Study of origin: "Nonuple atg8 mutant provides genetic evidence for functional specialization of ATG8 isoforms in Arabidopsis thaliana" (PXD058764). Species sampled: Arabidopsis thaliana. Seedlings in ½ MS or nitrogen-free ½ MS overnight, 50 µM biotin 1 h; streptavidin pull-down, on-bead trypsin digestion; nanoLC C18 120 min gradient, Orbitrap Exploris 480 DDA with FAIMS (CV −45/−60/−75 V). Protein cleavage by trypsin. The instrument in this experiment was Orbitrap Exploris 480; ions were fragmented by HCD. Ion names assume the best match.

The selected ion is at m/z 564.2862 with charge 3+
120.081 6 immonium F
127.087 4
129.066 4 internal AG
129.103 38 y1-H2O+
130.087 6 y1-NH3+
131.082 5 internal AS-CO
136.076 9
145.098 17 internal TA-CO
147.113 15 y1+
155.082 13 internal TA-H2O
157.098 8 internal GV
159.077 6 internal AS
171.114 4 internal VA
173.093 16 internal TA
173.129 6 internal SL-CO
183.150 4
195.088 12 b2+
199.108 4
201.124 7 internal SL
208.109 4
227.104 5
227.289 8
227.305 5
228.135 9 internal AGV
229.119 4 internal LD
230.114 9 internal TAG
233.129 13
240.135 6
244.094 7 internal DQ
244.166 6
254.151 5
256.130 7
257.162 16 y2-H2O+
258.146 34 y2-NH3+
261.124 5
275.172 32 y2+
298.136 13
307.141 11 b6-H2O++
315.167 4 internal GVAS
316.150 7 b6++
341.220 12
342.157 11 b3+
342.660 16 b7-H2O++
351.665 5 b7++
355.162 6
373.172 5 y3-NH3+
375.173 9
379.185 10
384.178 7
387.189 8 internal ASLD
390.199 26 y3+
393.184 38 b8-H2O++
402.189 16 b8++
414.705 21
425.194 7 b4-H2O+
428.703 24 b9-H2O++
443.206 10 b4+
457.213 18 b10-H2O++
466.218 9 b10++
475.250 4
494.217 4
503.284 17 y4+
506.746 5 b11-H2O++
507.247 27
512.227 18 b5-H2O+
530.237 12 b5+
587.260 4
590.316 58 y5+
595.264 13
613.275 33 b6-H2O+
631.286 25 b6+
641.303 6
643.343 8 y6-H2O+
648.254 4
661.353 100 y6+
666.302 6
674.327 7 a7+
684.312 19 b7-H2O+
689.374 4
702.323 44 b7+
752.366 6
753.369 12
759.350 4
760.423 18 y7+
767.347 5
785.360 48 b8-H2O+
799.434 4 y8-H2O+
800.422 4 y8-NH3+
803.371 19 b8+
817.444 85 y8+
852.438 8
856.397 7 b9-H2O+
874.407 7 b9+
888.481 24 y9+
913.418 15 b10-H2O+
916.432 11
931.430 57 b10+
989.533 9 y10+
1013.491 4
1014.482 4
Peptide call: HGFTSTATAGVASLDQK [0.99]
Mods: none
Formula: C72H115N21O26
Calculated monoisotopic mass: 1689.8322 Da
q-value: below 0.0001
Stretches of unproven order: H1-G2